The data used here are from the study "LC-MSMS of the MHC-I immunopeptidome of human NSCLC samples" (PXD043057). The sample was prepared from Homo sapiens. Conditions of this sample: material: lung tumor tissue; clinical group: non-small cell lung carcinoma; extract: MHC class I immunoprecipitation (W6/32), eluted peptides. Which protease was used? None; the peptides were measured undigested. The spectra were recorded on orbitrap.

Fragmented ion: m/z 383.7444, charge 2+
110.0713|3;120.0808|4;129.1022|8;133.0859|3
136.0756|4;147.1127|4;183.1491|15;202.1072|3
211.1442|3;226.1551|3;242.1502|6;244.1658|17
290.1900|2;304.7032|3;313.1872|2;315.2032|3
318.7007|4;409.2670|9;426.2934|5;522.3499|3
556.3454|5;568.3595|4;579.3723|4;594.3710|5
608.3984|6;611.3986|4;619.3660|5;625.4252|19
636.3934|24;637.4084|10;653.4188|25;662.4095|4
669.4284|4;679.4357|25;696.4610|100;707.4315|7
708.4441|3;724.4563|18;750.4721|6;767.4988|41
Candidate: PLAGLAPK [0.90]
Chemical formula: C36H63N9O9
Backbone bonds with an ion: 5 of 7
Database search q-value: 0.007
Precursor neutral mass: 765.474 Da
Residues the ladder does not order: A3-L5
Interpreted peaks: 147.1127: y1+ +K; 244.1658: y2+ +P; 315.2032: y3+ +A; 556.3454: y6+ +AGL; 669.4284: y7+ +L; 211.1442: b2+ +PL; 129.1022: y1-H2O+; 226.1551: y2-H2O+; 183.1491: a2+